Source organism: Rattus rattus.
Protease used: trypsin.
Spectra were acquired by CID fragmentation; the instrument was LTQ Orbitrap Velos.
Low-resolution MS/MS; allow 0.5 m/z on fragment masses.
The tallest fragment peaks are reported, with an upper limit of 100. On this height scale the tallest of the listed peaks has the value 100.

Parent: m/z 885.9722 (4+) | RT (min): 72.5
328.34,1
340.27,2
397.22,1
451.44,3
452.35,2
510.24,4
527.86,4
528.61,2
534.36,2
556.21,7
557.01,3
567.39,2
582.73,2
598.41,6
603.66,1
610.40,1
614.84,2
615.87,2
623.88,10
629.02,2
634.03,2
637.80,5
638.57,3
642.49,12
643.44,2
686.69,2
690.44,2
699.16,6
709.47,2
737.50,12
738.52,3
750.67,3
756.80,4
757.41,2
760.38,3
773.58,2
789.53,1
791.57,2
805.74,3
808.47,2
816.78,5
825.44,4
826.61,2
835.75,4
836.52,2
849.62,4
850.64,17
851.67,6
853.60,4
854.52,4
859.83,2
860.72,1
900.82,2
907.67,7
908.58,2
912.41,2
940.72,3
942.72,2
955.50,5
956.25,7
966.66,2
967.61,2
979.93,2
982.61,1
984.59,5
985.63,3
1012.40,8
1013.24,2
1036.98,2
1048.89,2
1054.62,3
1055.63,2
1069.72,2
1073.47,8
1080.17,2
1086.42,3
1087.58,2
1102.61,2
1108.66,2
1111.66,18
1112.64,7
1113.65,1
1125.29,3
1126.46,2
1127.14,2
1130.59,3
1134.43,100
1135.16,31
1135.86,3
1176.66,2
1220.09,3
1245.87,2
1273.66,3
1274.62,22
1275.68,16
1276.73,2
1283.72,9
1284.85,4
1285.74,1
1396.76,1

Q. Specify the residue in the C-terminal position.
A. K, that is, lysine.

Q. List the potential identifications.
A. (+304.21)-FDGILGM(+15.99)GYPFISVNNVLPVFDNLM(+15.99)K(+304.21)
Confidence: 99%

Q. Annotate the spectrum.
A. y1 451.44; y2 598.41; y4 825.44; y5 940.72; y8 1283.72; y8++ 642.49; y17++ 1134.43; b2 567.39; b4 737.50; b5 850.64; b6 907.67; b7 1054.62; b8 1111.66; b9 1274.62; b4 isotope 738.52; y4 isotope 826.61; b5 isotope 851.67; b6 isotope 908.58; b7 isotope 1055.63; b8 isotope 1112.64; b9 isotope 1275.68; y8 isotope 1284.85

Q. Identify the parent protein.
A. Cathepsin D (Ctsd, A6HY44, Rattus norvegicus), residues 190 to 215.

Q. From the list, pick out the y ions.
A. y1, y2, y4, y5, y8 and y17.

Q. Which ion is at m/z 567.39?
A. That's b2 at m/z 567.39, in other words the first 2 residues (FD), charge 1+.